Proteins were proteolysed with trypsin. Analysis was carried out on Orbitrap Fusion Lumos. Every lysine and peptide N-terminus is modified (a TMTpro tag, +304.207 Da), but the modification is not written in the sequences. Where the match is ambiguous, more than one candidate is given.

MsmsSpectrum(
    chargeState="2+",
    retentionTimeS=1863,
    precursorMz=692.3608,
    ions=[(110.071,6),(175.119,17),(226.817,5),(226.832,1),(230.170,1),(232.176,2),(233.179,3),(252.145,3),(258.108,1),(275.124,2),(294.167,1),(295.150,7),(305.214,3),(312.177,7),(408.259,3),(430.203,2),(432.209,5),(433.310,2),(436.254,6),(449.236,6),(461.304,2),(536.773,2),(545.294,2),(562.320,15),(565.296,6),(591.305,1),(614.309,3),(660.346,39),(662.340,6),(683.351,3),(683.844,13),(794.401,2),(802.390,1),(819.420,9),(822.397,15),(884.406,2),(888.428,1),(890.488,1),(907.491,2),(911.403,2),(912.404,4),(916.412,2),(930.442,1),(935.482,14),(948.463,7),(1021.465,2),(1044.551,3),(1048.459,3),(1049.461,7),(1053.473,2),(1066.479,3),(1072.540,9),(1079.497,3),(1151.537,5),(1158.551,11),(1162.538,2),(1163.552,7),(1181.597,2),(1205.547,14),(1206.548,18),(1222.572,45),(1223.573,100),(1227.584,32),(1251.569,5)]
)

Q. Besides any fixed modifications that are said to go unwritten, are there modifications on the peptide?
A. No, none.

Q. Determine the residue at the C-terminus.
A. Arginine [R].

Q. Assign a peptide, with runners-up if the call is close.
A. MEQELHHR
Confidence: 99%

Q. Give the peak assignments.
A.
* 110.071 = H immonium
* 175.119 = y1
* 294.167 = y2-H2O
* 295.150 = y2-NH3
* 305.214 = intact tag
* 312.177 = y2
* 408.259 = a1
* 432.209 = y3-NH3
* 436.254 = b1
* 449.236 = y3
* 536.773 = b6^2+
* 545.294 = y4-NH3
* 562.320 = y4
* 565.296 = b2
* 683.351 = p-H2O^2+
* 683.844 = p-NH3^2+
* 794.401 = a4
* 802.390 = y6-NH3
* 819.420 = y6
* 822.397 = b4
* 907.491 = a5
* 935.482 = b5
* 948.463 = y7
* 1044.551 = a6
* 1072.540 = b6